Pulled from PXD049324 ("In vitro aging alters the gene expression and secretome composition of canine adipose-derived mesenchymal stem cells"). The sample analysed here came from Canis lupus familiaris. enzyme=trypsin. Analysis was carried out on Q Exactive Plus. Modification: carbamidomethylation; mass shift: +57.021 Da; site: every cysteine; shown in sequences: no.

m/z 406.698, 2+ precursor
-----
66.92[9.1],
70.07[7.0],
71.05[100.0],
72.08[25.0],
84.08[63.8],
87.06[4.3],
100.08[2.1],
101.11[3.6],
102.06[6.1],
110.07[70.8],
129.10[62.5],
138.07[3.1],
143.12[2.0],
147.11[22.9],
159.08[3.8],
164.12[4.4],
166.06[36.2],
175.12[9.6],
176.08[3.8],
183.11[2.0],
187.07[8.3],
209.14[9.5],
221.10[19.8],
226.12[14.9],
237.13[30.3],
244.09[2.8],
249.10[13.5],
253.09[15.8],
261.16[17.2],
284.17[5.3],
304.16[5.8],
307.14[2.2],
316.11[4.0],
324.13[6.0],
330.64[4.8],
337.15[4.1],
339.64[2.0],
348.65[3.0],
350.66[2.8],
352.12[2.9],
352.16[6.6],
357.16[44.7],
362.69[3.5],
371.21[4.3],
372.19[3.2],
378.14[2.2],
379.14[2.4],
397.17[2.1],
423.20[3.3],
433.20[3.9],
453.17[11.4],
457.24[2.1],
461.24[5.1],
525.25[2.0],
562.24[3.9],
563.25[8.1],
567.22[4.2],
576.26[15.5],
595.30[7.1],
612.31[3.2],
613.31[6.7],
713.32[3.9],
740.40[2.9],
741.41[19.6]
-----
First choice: VHDAENK
Confidence in the match: 99%
Modified residues: none
Calculated mass: 811.3824 Da
Matched intensity: 54%
Cleavages seen: 6 of 6
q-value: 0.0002
Order not fixed by the main ion series: none
Peak assignments: 72.08: imm(V) | 84.08: imm(K-NH3) | 87.06: imm(N) | 101.11: imm(K) | 102.06: imm(E) | 110.07: imm(H) | 129.10: y1-H2O | 147.11: y1 | 209.14: a2 | 237.13: b2 | 261.16: y2 | 316.11: int(DAE) | 324.13: int(HDA) | 348.65: y6-NH3++ | 352.16: b3 | 357.16: y6++ | 372.19: y3-H2O | 423.20: b4 | 453.17: int(HDAE) | 461.24: y4 | 576.26: y5 | 713.32: y6